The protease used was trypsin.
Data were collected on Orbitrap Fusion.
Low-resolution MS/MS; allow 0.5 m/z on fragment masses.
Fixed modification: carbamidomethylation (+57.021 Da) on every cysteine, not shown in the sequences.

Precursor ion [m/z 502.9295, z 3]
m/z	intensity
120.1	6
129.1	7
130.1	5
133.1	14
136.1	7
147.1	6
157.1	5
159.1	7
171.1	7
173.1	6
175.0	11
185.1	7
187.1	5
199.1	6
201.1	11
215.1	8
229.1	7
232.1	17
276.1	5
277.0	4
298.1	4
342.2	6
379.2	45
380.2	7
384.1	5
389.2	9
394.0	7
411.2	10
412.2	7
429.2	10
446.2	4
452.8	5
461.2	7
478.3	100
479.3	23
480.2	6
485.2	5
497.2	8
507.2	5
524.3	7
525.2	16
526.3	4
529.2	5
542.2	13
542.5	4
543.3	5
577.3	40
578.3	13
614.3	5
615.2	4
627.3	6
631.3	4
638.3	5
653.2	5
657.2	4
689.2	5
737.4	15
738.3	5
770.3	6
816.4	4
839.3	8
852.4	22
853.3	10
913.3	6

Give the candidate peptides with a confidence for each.
LGGNSLLDCVVFGR
Confidence in the match: almost certain

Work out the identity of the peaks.
y4 478.3
y3 379.2
y5 577.3
y4 iso1 479.3
y7 852.4
y2 232.1
b6-NH3 525.2
y6 737.4
b6 542.2
y5 iso1 578.3
y1 175.0
b5 429.2
y7 iso1 853.3
b5-H2O 411.2
p-H2O^3+ 497.2
y2-NH3 or b5^2+ 215.1
b2 171.1
y3 iso1 380.2
y4-NH3 461.2
b4 342.2
immonium F 120.1
b8 770.3
y6 iso1 738.3
y1-H2O 157.1
b6-NH3 iso1 526.3

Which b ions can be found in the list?
b2, b4, b5, b6 and b8.

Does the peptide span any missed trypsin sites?
None present.